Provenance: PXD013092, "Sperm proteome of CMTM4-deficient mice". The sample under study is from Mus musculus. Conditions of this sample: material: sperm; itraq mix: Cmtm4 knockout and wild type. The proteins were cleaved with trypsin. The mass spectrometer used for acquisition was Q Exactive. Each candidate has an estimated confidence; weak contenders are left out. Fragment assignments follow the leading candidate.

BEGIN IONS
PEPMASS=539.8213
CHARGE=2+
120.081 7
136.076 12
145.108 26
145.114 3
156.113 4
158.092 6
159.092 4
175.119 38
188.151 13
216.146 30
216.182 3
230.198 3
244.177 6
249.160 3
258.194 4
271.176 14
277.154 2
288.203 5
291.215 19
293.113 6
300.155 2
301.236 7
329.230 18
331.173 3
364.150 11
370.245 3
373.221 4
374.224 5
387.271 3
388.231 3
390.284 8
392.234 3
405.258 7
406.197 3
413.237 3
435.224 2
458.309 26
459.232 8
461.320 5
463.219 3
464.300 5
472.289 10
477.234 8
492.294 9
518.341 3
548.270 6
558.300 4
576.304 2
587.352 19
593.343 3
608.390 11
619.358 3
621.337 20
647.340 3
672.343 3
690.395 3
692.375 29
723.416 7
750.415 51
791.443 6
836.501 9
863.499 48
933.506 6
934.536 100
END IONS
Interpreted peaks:
m/z 175.119: y1+
m/z 288.203: y2+
m/z 387.271: y3+
m/z 458.309: y4+
m/z 587.352: y5+
m/z 750.415: y6+
m/z 863.499: y7+
m/z 216.146: b1+
m/z 329.230: b2+
m/z 492.294: b3+
m/z 621.337: b4+
m/z 692.375: b5+
m/z 791.443: b6+
m/z 158.092: y1-NH3+
m/z 271.176: y2-NH3+
m/z 370.245: y3-NH3+
m/z 188.151: a1+
m/z 301.236: a2+
m/z 464.300: a3+
m/z 593.343: a4+
m/z 249.160: IY-CO internal
m/z 277.154: IY internal
m/z 293.113: YE internal
m/z 300.155: EAV internal
m/z 364.150: YEA internal
m/z 406.197: IYE internal
m/z 413.237: EAVL internal
m/z 463.219: YEAV internal
m/z 477.234: IYEA internal
m/z 136.076: immonium Y
m/z 145.108: whole tag
Possible identities: {"[+144.1021]-AIYEAVLR": "almost certain, 99%"}
Precursor error: -2.2 ppm; Explained intensity: 62%; Cleavages seen: 7 of 7; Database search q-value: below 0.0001; From protein: Xaa-Pro dipeptidase (Pepd, Q11136); Position in protein: 304-311; Observed mass: 1077.628 Da; Order taken from the database: none